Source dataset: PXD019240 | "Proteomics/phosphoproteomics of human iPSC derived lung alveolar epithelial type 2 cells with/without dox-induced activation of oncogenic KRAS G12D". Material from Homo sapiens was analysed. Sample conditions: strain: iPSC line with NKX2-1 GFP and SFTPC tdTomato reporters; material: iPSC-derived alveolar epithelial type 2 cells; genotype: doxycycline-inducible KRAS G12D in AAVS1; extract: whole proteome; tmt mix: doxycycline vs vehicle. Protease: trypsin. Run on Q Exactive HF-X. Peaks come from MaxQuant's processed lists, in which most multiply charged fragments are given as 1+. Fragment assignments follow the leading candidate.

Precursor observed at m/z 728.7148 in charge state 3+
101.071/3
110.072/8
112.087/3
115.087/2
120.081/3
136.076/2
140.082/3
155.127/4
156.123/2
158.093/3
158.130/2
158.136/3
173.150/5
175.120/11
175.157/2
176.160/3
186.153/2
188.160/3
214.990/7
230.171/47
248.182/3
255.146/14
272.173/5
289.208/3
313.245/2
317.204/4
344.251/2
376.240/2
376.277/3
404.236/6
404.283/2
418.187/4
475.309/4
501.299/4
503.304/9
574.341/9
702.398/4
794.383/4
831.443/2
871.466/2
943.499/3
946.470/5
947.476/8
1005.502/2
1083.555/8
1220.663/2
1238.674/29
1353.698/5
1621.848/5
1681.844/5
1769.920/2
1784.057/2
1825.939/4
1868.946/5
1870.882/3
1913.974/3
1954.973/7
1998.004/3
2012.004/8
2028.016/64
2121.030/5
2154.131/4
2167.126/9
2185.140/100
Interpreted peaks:
101.071  immonium Q
112.087  immonium R-NH3
120.081  immonium F
158.093  y1-NH3
175.120  y1
230.171  whole tag
255.146  y2-NH3
272.173  y2
289.208  a1
317.204  b1
376.240  a2
404.236  b2
475.309  a3
503.304  b3
574.341  b4
702.398  b5
794.383  y8
831.443  b6
946.470  b7
1220.663  y10-H2O
1238.674  y10
1353.698  y11
1621.848  b12
1681.844  y14
1825.939  b14
Candidates: {"(+229.16)-SSVAQEDSK(+229.16)SSGFGSPR": "very high"}
Chemical formula: C86[13C]8H152N24[15N]2O33
Error: +0.1 ppm
Share of listed intensity explained: 39%
From protein: Pleckstrin homology domain-containing family G member 3 (PLEKHG3, A1L390)
Location: 617-633
Order taken from the database: S8-K9, S10-G12, F13-G14